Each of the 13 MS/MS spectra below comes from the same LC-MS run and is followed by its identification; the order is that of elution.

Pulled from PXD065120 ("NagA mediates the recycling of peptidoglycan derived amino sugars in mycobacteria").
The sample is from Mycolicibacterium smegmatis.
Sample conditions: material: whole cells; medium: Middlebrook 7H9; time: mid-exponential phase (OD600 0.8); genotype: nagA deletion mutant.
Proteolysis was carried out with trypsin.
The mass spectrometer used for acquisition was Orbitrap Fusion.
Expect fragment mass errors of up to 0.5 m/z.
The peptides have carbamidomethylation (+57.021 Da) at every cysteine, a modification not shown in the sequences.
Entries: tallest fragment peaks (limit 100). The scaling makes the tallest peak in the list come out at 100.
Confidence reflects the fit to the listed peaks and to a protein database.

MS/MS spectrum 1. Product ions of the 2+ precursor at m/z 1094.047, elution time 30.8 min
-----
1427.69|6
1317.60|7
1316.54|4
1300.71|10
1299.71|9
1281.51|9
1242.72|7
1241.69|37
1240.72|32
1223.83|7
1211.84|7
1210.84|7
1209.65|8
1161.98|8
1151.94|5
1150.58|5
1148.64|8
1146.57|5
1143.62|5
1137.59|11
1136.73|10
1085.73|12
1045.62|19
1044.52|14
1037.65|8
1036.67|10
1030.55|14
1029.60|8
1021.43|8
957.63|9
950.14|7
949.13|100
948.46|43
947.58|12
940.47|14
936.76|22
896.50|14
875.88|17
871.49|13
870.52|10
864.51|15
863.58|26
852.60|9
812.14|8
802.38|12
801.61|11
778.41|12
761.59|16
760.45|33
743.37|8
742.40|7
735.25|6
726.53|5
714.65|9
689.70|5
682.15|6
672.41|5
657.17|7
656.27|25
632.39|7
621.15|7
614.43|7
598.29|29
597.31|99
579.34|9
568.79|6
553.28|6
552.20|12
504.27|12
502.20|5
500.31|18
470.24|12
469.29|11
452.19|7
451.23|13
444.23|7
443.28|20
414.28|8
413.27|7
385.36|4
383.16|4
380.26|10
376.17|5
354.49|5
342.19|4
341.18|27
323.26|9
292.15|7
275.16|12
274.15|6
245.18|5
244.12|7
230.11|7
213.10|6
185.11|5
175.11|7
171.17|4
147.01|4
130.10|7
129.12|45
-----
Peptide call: KYPDKEGEPVHFYPGPAGAK [firm, 99%]
Elemental formula: C102H147N25O29 | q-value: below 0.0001
Annotated peaks: 129.12 [y1-H2O]; 147.01 [y1]; 274.15 [b2-H2O]; 275.16 [y3 or b2-NH3]; 292.15 [b2]; 443.28 [y5]; 444.23 [y5 iso1]; 500.31 [y6]; 504.27 [b4]; 579.34 [y7-H2O]; 597.31 [y7]; 598.29 [y7 iso1]; 614.43 [b5-H2O]; 632.39 [b5]; 742.40 [y8-H2O]; 743.37 [b6-H2O or y8-NH3]; 760.45 [y8]; 761.59 [y8 iso1]; 778.41 [y15++]; 947.58 [b8]; 948.46 [y18++]; 1044.52 [b9 or y10]; 1240.72 [y12]; 1427.69 [b12]

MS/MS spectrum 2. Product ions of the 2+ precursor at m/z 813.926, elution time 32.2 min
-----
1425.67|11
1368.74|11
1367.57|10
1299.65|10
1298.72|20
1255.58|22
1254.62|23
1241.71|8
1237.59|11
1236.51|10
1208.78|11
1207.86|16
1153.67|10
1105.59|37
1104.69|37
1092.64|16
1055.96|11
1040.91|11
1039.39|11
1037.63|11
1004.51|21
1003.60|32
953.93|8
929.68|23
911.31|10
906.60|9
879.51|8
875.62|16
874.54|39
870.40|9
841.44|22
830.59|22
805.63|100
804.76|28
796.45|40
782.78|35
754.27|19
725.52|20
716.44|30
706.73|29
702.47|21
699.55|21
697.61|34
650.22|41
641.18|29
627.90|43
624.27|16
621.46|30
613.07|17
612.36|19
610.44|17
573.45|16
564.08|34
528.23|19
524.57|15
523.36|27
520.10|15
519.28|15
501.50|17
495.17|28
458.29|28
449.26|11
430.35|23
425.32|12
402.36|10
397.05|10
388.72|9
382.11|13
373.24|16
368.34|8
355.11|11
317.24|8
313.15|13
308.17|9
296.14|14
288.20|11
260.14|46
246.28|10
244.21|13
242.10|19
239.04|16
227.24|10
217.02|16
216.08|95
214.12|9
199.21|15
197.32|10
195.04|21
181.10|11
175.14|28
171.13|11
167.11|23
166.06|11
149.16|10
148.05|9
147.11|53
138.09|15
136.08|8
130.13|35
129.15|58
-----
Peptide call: TNIGHTESASGAAGLIK [firm, 99%]
Elemental formula: C68H115N21O25 | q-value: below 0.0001
Annotated peaks: 129.15 [y1-H2O]; 147.11 [y1]; 216.08 [b2]; 260.14 [y2]; 368.34 [b4-H2O]; 373.24 [y3]; 430.35 [y4]; 501.50 [y5]; 523.36 [b5]; 564.08 [b12++]; 612.36 [y7-NH3 or y13-H2O++]; 621.46 [y13++]; 624.27 [b6]; 627.90 [b14++]; 650.22 [y14++]; 716.44 [y8]; 874.54 [y10]; 875.62 [y10 iso1]; 1003.60 [y11]; 1004.51 [y11 iso1]; 1104.69 [y12]; 1236.51 [b14-H2O]; 1237.59 [b14-NH3]; 1241.71 [y13]; 1254.62 [b14]; 1255.58 [b14 iso1]; 1298.72 [y14]; 1299.65 [y14 iso1]

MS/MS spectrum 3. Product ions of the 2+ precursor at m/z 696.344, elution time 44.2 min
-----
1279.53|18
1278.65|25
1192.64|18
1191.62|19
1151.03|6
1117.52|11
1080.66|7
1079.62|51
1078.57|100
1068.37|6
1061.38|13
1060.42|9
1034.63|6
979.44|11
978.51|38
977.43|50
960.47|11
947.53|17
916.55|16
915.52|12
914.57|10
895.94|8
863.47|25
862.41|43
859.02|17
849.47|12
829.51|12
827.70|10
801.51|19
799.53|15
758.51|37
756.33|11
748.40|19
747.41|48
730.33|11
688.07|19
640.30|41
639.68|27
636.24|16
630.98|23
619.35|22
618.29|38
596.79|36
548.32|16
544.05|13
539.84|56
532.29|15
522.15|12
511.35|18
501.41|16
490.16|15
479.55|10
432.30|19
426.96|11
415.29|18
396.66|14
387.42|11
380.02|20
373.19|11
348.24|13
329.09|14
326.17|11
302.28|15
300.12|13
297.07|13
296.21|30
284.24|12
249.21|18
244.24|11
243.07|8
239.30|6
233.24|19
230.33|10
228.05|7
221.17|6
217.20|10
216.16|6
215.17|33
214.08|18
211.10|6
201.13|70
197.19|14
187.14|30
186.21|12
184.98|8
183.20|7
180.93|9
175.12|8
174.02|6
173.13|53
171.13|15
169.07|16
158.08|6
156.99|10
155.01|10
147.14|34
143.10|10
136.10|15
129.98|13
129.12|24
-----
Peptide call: LSLTDDEWREK [firm, 99%]
Elemental formula: C60H94N16O22 | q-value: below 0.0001
Annotated peaks: 129.12 [y1-H2O]; 147.14 [y1]; 173.13 [a2]; 183.20 [b2-H2O]; 201.13 [b2]; 296.21 [b3-H2O]; 415.29 [b4]; 432.30 [y3]; 539.84 [y8++]; 618.29 [y4]; 730.33 [y5-NH3]; 747.41 [y5]; 748.40 [y5 iso1]; 756.33 [b7-H2O]; 862.41 [y6]; 863.47 [y6 iso1]; 960.47 [b8]; 977.43 [y7]; 978.51 [y7 iso1]; 1078.57 [y8]; 1079.62 [y8 iso1]; 1191.62 [y9]; 1278.65 [y10]; 1279.53 [y10 iso1]

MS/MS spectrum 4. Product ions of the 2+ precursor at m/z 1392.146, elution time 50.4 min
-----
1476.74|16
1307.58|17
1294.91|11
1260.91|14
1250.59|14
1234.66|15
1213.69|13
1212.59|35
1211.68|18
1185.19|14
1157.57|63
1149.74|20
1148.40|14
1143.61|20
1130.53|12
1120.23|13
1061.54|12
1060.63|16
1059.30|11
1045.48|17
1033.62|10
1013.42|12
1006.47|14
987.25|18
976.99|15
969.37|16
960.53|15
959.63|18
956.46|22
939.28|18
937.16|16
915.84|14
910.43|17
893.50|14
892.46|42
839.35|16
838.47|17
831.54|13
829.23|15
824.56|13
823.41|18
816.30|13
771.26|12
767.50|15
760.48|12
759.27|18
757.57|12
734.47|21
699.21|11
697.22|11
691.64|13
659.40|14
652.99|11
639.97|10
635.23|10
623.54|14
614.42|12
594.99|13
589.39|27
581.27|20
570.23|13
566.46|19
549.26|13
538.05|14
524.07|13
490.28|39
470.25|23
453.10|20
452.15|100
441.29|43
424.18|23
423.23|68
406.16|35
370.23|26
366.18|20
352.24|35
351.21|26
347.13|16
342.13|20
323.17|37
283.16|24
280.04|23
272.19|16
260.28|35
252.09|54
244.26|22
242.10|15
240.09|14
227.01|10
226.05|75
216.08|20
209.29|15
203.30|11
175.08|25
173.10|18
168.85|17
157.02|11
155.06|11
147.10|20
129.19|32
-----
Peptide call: EPAATPQGSAPASAAPETGGDSDEVTELK [good, 90%]
Elemental formula: C115H183N31O49 | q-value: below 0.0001
Annotated peaks: 129.19 [y1-H2O]; 147.10 [y1]; 260.28 [y2]; 280.04 [b3-H2O]; 351.21 [b4-H2O]; 452.15 [b5-H2O]; 453.10 [b5-H2O iso1]; 470.25 [b5]; 490.28 [y4]; 549.26 [b6-H2O]; 589.39 [y5]; 734.47 [b8-H2O]; 892.46 [b10-H2O]; 910.43 [b10]; 1060.63 [b12-H2O]; 1148.40 [b13-NH3]; 1149.74 [y11]; 1157.57 [y24++]; 1250.59 [y12]; 1307.58 [b15]; 1476.74 [y14]

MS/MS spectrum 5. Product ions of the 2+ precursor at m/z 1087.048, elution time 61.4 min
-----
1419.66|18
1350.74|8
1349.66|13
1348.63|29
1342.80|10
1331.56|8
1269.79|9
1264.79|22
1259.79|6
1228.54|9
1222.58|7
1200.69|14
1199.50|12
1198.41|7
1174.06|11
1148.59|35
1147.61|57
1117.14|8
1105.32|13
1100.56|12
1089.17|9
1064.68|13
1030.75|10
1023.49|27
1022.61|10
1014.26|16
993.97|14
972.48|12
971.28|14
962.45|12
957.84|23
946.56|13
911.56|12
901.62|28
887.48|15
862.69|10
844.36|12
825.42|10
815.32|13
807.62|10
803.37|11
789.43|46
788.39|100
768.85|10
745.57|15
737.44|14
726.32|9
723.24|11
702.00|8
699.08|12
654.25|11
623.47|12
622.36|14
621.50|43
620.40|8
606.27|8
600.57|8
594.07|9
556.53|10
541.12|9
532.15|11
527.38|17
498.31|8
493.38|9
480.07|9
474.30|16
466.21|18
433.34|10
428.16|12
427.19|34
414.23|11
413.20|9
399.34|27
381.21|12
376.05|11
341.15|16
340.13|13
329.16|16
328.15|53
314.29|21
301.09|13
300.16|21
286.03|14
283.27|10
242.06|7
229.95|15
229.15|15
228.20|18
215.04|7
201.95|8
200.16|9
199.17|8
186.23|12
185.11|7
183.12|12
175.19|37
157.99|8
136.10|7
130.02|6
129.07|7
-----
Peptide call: IDVVVNNAGGSPYVPASEASAR [firm, 99%]
Elemental formula: C93H149N27O33 | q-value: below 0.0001
Annotated peaks: 136.10 [imm Y]; 175.19 [y1]; 228.20 [y2-H2O]; 300.16 [a3]; 328.15 [b3]; 427.19 [b4]; 428.16 [b4 iso1]; 498.31 [a5]; 620.40 [y6]; 726.32 [a7]; 737.44 [b7-NH3]; 788.39 [y8]; 789.43 [y8 iso1]; 825.42 [b8]; 887.48 [y9]; 911.56 [a10]; 1147.61 [y11]; 1148.59 [y11 iso1]; 1331.56 [y14-NH3]; 1348.63 [y14]; 1349.66 [y14 iso1]; 1419.66 [y15]

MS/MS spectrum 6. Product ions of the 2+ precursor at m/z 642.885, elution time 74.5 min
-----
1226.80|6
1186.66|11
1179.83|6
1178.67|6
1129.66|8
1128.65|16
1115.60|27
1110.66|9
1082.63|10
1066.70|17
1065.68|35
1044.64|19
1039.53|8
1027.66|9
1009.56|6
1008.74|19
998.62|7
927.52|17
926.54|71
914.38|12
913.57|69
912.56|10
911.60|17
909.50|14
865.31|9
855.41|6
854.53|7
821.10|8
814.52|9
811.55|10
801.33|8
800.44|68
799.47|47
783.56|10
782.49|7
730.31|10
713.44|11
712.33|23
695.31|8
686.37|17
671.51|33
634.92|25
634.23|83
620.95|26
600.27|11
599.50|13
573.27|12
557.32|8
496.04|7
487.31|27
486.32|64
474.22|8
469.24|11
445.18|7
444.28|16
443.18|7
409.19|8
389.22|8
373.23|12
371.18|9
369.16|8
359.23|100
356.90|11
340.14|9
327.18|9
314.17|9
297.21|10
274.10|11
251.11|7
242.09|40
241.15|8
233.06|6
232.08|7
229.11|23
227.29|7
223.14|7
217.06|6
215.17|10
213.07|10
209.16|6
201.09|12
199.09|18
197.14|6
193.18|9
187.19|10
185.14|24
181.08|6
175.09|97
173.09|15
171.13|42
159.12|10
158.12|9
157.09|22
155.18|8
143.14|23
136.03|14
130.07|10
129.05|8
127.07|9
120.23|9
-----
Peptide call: RTLDLLVDLAR [firm, 99%]
Elemental formula: C56H101N17O17 | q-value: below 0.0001
Annotated peaks: 129.05 [a1]; 157.09 [y1-H2O]; 175.09 [y1]; 229.11 [y2-NH3]; 241.15 [b2-NH3]; 359.23 [y3]; 371.18 [b3]; 469.24 [b4-NH3]; 474.22 [y4]; 486.32 [b4]; 487.31 [b4 iso1]; 573.27 [y5]; 634.23 [precursor-H2O++]; 686.37 [y6]; 695.31 [b6-NH3]; 712.33 [b6]; 713.44 [b6 iso1]; 782.49 [y7-NH3]; 799.47 [y7]; 811.55 [b7]; 909.50 [b8-NH3]; 926.54 [b8]; 927.52 [b8 iso1]; 1027.66 [y9]; 1039.53 [b9]; 1082.63 [a10]; 1110.66 [b10]; 1128.65 [y10]; 1129.66 [y10 iso1]

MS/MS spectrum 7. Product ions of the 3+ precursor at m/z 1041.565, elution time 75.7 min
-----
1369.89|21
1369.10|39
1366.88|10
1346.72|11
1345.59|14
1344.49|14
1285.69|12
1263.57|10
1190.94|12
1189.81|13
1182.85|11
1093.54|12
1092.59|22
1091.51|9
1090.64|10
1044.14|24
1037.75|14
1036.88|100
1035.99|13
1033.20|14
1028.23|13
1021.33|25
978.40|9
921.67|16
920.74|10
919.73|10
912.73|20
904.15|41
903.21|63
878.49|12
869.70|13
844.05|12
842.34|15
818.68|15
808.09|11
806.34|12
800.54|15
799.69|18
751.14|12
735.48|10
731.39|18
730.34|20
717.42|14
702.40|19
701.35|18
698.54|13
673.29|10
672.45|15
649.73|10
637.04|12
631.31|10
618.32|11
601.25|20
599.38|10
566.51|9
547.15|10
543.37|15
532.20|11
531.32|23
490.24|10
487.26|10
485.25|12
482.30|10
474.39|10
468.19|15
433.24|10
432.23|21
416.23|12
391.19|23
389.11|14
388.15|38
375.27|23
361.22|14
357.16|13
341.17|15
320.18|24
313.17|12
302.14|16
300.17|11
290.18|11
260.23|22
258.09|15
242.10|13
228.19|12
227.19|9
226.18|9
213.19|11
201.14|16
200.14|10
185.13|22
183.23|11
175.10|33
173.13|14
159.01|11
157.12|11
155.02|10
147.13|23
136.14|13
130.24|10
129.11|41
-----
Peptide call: RYALLQQAQQAAVAAVRPGVTAEQVDAAAR [good, 90%]
Elemental formula: C134H224N44O42 | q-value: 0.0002
Annotated peaks: 129.11 [a1]; 136.14 [imm Y]; 157.12 [y1-H2O]; 175.10 [y1]; 320.18 [b2]; 388.15 [y4]; 389.11 [y4 iso1]; 391.19 [b3]; 485.25 [y5-H2O]; 487.26 [b4-NH3]; 599.38 [b5-H2O]; 717.42 [a6]; 730.34 [y7]; 842.34 [y8-NH3 or b16++]; 1189.81 [y24++]; 1366.88 [y27++]

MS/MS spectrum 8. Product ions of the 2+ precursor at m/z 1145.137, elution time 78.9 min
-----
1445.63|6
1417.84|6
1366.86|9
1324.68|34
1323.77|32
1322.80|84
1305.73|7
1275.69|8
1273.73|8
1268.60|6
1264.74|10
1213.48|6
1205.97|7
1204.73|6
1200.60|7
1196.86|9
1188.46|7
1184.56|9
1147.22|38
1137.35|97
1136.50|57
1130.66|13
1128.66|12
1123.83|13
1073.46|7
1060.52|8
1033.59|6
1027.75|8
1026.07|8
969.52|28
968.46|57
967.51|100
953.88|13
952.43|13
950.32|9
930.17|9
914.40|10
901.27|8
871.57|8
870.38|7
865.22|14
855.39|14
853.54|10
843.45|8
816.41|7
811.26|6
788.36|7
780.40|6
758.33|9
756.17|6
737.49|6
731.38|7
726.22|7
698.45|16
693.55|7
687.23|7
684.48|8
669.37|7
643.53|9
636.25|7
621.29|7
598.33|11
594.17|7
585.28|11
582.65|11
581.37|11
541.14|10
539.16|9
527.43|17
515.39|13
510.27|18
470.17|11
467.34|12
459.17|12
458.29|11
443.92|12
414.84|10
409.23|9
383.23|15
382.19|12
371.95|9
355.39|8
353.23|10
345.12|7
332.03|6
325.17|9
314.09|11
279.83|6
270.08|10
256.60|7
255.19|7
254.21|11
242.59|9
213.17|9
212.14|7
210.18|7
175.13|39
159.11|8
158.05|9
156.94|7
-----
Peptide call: RLEVSLPGDLAIGGGGGAAAPGVVR [good, 90%]
Elemental formula: C99H169N31O31 | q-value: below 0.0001
Annotated peaks: 175.13 [y1]; 270.08 [b2]; 382.19 [b3-NH3]; 510.27 [y5-NH3]; 527.43 [y5]; 581.37 [y6-NH3]; 585.28 [b5]; 598.33 [y6]; 669.37 [y7]; 698.45 [b6]; 780.40 [y9-NH3]; 967.51 [b9]; 1136.50 [precursor-H2O++]; 1264.74 [b12]; 1305.73 [y16-NH3]; 1322.80 [y16]; 1323.77 [y16 iso1]; 1417.84 [b15-H2O]

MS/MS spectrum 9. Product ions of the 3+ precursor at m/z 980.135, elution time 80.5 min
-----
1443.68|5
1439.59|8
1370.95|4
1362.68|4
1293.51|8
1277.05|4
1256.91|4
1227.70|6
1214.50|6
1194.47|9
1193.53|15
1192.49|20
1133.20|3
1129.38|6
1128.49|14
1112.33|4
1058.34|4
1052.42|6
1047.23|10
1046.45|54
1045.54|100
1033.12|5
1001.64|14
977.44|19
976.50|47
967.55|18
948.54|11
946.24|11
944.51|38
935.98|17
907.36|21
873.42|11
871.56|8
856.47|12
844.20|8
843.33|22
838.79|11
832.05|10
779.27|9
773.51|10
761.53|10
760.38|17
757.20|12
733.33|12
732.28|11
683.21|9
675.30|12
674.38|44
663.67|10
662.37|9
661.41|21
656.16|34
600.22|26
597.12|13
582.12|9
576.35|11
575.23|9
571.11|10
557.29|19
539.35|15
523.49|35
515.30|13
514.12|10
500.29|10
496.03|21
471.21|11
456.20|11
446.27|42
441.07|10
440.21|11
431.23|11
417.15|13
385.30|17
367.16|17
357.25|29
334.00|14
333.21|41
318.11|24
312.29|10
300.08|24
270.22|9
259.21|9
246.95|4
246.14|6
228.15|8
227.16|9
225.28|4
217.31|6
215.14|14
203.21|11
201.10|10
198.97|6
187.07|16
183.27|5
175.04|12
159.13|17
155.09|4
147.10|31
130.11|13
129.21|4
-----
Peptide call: TTDVTGVVTLPEGTEM[+15.9949]VM[+15.9949]PGDNTDISVK [firm, 99%]
Elemental formula: C122H204N30O49S2 | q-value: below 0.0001
Annotated peaks: 129.21 [y1-H2O]; 130.11 [y1-NH3]; 147.10 [y1]; 175.04 [a2]; 203.21 [b2]; 246.14 [y2]; 300.08 [b3-H2O]; 318.11 [b3]; 333.21 [y3]; 417.15 [b4]; 446.27 [y4]; 500.29 [b5-H2O]; 523.49 [y10++]; 557.29 [b6-H2O]; 575.23 [b6]; 662.37 [y6]; 674.38 [b7]; 675.30 [b7 iso1]; 773.51 [b8]; 856.47 [b9-H2O]; 873.42 [y8-H2O]; 948.54 [y9]; 967.55 [y18-H2O++]; 976.50 [y18++]; 1033.12 [y19++]; 1045.54 [y10]; 1046.45 [y10 iso1]; 1133.20 [y21++]; 1192.49 [y11]; 1193.53 [y11 iso1]

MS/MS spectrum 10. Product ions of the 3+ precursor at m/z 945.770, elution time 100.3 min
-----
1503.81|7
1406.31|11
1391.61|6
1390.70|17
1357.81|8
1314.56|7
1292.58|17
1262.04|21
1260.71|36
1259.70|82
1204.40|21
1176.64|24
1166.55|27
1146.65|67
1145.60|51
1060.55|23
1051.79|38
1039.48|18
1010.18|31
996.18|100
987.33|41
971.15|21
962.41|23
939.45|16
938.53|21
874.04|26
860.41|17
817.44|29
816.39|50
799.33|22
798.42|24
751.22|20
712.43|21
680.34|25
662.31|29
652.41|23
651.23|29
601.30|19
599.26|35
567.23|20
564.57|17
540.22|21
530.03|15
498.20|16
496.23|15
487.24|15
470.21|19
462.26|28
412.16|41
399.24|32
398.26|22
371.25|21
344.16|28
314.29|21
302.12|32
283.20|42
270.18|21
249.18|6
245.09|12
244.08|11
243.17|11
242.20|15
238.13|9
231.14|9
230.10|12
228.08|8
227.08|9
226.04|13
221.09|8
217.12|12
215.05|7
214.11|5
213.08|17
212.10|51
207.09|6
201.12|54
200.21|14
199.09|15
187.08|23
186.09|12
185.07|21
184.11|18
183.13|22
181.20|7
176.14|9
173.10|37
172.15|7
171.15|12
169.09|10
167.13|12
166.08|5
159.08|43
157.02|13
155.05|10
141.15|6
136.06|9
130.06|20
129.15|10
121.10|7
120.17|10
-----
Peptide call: EALDDGDEPFGSVLVDHTGTTLFEDR [firm, 99%]
Elemental formula: C122H183N31O47 | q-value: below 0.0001
Annotated peaks: 120.17 [imm F]; 157.02 [y1-H2O]; 173.10 [a2]; 183.13 [b2-H2O]; 201.12 [b2]; 215.05 [b4++]; 314.29 [b3]; 601.30 [b6]; 662.31 [y5-NH3]; 874.04 [y16++]; 938.53 [y8]; 939.45 [y8 iso1]; 996.18 [y18++]; 1039.48 [y9]; 1060.55 [y19++]; 1146.65 [y21++]; 1176.64 [y10]; 1204.40 [y22++]; 1262.04 [y23++]; 1314.56 [b13-H2O]; 1390.70 [y12]; 1391.61 [y12 iso1]; 1503.81 [y13]

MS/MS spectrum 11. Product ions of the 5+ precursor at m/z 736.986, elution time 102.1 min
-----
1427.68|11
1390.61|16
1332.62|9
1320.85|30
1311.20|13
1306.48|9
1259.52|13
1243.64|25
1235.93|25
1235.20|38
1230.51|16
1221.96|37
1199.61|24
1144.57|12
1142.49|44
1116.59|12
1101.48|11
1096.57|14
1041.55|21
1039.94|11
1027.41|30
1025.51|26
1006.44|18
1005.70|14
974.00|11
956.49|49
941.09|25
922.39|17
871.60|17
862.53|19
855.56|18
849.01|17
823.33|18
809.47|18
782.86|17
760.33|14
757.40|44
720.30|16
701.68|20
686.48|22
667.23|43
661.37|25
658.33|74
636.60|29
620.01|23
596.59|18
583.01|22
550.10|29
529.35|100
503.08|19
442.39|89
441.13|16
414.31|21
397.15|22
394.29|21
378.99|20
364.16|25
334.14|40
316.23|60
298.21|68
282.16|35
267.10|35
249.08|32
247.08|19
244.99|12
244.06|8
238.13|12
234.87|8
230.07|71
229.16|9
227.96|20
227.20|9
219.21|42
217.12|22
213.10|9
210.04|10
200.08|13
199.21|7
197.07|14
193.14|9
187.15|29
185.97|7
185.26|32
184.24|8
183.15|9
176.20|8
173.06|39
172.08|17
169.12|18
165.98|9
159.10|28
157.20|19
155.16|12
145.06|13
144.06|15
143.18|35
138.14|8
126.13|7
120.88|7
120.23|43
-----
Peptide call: TAGIPIIHIQHDSGPGSPYDVREEIGAIVESVAPR [good, 90%]
Elemental formula: C162H258N46O52 | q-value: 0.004
Annotated peaks: 172.08 [y3++ or b4++]; 173.06 [b2]; 230.07 [b3]; 442.39 [y4]; 529.35 [y5]; 658.33 [y6]; 757.40 [y7]

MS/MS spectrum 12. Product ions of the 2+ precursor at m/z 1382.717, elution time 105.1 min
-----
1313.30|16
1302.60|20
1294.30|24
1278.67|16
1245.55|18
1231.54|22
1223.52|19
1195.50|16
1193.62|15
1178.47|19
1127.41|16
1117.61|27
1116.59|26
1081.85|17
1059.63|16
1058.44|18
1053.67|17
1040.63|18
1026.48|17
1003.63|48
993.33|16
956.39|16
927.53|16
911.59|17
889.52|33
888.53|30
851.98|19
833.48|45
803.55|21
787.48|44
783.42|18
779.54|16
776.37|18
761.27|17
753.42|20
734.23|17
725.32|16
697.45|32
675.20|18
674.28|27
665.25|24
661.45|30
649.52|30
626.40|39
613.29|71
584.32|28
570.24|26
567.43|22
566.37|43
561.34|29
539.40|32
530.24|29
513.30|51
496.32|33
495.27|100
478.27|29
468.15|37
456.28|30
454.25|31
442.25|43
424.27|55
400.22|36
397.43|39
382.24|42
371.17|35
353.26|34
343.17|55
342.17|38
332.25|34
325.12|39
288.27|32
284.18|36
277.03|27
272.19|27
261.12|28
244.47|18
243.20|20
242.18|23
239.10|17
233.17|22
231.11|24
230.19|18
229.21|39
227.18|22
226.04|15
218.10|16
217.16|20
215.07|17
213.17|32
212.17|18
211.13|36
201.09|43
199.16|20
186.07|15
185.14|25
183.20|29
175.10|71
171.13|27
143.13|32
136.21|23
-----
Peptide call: AAISLGLAPDLTGPNAADLDTLNAQWR [firm, 98%]
Elemental formula: C121H194N34O40 | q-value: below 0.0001
Annotated peaks: 143.13 [b2]; 175.10 [y1]; 325.12 [b4-H2O]; 343.17 [b4]; 456.28 [b5]; 495.27 [b6-H2O]; 496.32 [b6-H2O iso1]; 513.30 [b6]; 626.40 [b7]; 674.28 [y5]; 697.45 [b8]; 787.48 [y6]; 888.53 [y7]; 1003.63 [y8]; 1116.59 [y9]; 1231.54 [y10]; 1302.60 [y11]

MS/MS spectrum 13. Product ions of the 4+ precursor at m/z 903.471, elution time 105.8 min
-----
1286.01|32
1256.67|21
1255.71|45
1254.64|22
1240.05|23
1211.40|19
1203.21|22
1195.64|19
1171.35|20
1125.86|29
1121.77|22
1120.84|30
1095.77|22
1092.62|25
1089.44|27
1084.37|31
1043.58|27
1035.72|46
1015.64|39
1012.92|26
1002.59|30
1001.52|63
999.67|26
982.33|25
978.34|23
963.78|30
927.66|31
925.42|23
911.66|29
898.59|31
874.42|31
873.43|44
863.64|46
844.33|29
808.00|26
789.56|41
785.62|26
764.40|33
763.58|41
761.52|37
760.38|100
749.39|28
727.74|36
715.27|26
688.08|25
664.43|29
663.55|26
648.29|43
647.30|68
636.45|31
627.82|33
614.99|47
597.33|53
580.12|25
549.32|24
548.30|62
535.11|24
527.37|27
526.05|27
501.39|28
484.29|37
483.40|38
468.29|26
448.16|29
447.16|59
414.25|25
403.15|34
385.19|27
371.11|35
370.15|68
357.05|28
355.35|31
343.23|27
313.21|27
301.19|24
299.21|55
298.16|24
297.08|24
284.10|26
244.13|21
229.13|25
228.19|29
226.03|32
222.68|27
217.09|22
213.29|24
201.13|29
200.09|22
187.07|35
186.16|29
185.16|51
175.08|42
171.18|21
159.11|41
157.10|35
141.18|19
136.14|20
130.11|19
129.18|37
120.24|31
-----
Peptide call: ALNALNSQVMTEVTAAAAELDKDPGVGAIIVTGNEK [firm, 99%]
Elemental formula: C154H260N42O55S | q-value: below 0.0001
Annotated peaks: 157.10 [a2]; 185.16 [b2]; 299.21 [b3]; 370.15 [b4]; 447.16 [y4]; 483.40 [b5]; 501.39 [y10++]; 548.30 [y5]; 549.32 [y5 iso1]; 597.33 [b6]; 647.30 [y6]; 749.39 [y15++]; 760.38 [y7]; 761.52 [y7 iso1]; 863.64 [y17++]; 873.43 [y8]; 874.42 [y8 iso1]; 963.78 [y19++]; 1001.52 [y10]; 1002.59 [y10 iso1]; 1120.84 [y23++]; 1254.64 [y13]